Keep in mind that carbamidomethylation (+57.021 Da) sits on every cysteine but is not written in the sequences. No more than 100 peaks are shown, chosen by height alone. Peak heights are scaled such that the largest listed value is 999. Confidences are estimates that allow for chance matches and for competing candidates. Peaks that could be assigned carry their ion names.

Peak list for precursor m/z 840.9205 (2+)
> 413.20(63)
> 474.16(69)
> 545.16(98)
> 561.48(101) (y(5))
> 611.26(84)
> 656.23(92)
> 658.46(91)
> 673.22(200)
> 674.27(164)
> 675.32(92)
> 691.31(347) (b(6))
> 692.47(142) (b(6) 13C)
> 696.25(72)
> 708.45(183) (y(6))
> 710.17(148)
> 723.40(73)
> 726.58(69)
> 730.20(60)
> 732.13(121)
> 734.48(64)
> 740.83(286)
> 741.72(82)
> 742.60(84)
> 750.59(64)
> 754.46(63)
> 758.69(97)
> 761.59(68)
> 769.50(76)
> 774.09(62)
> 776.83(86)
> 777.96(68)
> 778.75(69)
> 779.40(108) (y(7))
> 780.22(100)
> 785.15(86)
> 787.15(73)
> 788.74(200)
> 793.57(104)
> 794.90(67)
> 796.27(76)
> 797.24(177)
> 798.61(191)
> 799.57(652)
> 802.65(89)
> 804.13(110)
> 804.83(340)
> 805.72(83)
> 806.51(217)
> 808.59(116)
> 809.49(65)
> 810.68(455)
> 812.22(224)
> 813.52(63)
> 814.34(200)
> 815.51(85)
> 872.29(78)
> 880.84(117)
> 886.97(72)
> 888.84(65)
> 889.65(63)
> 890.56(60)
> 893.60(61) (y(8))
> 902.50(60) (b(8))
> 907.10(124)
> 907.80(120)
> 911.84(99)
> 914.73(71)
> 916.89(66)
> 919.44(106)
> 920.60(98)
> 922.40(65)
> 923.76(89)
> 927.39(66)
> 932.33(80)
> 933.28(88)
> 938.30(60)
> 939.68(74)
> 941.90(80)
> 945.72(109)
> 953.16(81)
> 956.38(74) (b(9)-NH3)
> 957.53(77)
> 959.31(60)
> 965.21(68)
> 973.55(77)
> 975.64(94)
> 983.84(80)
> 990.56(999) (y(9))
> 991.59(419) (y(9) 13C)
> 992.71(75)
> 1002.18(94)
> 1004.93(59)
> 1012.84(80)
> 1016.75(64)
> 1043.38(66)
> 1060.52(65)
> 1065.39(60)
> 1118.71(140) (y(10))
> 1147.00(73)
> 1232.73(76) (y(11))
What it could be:
* EAFTNQPNAFSVVTR, probability 99%
Modifications: none
Calculated mass: 1679.8267 Da
Matched intensity: 22%
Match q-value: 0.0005
Neutral mass: 1679.826 Da

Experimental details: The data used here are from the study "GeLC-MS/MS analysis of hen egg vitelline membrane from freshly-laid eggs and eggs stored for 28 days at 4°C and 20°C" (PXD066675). The sample analysed here came from Gallus gallus. The sample: strain: Lohmann Tradition laying hens; material: egg vitelline membrane; time: 28 days storage; treatment: storage at 4 °C. The digestion used trypsin. The spectra were recorded on LTQ Orbitrap Velos. Expect fragment mass errors of up to 0.5 m/z.